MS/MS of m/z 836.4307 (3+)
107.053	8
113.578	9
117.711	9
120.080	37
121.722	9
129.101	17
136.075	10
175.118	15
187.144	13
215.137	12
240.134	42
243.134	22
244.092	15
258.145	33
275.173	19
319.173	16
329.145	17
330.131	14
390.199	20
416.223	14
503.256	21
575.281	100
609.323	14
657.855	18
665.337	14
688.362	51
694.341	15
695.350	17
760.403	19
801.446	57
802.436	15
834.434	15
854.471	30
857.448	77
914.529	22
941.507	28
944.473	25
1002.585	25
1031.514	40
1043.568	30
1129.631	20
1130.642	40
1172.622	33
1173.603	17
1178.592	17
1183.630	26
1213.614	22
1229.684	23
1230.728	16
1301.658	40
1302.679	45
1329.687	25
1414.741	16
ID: DLSRPTAISPSGFFSSPTGVSPSGR
Chance of being right: 90%
Close rivals: none close
Elemental formula: C109H171N31O37 | Calculated monoisotopic mass: 2506.2452 Da | Cleavages seen: 11 of 24 | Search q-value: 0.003 | From protein: Phosphatidylinositol-4-phosphate 5-Kinase (TGME49_245730, S8G013) | Taxon: Toxoplasma gondii | Observed mass: 2506.270 Da | Residues the ladder does not order: D1-I8, P10-F13, T18-V20, S23-G24
Peak annotations: 120.080 imm(F), 175.118 y(1), 240.134 internal TGV-H2O, 258.145 internal TGV, 319.173 y(3), 329.145 internal SPSG, 416.223 y(4), 503.256 y(5), 665.337 b(13)²⁺, 760.403 y(8), 854.471 b(8), 857.448 y(9), 941.507 b(9), 944.473 y(10), 1031.514 y(11), 1178.592 y(12), 1329.687 b(13)

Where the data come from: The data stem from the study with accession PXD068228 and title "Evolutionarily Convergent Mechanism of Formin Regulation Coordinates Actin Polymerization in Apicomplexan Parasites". Taxonomy: Toxoplasma gondii ME49. Digestion was done with trypsin. The data come from Orbitrap Eclipse.